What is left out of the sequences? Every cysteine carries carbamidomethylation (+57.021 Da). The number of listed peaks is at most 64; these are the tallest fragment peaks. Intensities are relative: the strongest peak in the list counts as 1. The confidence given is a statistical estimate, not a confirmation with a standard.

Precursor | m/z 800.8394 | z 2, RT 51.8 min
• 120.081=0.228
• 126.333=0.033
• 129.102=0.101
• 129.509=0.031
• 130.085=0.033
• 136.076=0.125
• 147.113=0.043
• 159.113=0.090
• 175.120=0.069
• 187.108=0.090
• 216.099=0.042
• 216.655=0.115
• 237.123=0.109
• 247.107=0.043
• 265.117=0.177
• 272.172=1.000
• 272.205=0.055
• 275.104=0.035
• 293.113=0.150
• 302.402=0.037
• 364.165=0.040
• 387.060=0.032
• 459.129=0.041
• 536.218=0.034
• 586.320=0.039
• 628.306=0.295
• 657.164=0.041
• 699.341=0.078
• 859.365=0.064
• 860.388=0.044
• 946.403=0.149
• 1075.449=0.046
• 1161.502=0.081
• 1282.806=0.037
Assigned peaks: 175.120 y1; 272.172 y2; 628.306 y6; 699.341 y7; 859.365 y8; 946.403 y9; 1161.502 y11; 293.113 b2; 275.104 b2-H2O; 265.117 a2; 216.099 int(SQ); 120.081 immonium F; 136.076 immonium Y
Leading candidate: EYFSQSCAPGSDPR
Posterior probability: 99%
Next best: none
Elemental formula: C67H97N19O25S
Calculated monoisotopic mass: 1599.6624 Da
Precursor error: +1.2 ppm
Backbone bonds with an ion: 8 of 13
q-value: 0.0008
Taxon: Homo sapiens
Observed mass: 1599.664 Da

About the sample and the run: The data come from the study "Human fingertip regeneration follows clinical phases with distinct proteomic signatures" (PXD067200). Species: Homo sapiens. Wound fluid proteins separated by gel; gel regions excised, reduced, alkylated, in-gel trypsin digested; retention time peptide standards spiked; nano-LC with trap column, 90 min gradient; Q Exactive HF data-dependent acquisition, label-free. Conditions of this sample: material: wound fluid; clinical group: fingertip amputation wound; treatment: silicone finger cap. Protein cleavage by trypsin. Instrument: Q Exactive HF.